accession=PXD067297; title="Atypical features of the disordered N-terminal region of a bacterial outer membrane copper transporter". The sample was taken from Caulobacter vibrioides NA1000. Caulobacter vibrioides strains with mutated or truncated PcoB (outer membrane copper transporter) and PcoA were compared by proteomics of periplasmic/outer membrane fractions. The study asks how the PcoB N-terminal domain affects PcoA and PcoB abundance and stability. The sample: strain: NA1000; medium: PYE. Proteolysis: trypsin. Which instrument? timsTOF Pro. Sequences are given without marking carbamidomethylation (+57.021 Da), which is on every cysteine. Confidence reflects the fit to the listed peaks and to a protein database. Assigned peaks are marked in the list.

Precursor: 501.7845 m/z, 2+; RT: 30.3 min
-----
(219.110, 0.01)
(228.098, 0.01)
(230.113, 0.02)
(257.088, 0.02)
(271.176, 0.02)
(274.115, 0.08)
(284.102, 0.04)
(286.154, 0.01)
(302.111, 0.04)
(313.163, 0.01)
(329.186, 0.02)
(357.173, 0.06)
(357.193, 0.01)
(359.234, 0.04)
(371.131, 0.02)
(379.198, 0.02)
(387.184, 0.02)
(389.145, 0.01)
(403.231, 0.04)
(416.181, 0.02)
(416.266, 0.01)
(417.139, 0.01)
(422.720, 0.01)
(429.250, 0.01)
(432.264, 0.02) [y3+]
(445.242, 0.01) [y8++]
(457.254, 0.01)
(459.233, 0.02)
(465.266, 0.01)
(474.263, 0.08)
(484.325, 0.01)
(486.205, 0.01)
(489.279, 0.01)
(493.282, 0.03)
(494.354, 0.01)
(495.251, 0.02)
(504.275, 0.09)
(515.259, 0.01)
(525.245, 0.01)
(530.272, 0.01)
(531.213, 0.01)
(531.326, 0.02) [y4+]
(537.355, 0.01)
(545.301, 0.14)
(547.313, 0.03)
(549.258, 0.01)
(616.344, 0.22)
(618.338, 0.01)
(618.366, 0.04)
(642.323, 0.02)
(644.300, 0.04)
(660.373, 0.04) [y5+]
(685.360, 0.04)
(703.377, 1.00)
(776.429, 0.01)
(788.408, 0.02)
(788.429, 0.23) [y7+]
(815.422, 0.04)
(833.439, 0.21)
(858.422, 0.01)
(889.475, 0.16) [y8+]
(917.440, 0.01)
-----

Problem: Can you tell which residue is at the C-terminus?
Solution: K (lysine).

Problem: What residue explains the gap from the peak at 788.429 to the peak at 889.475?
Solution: A difference of 101.046 is observed; it matches threonine (T), residue mass 101.048.

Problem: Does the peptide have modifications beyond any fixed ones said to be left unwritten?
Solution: The answer is no.

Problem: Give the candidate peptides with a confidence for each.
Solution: ITGAEVWVK - 0.99
Apparently also in the isolation window: DWSAADAIR [z=2] - b2+ 302.111, b3+ 389.145, y4+ 474.263, y5+ 545.301, y6+ 616.344, y7+ 703.377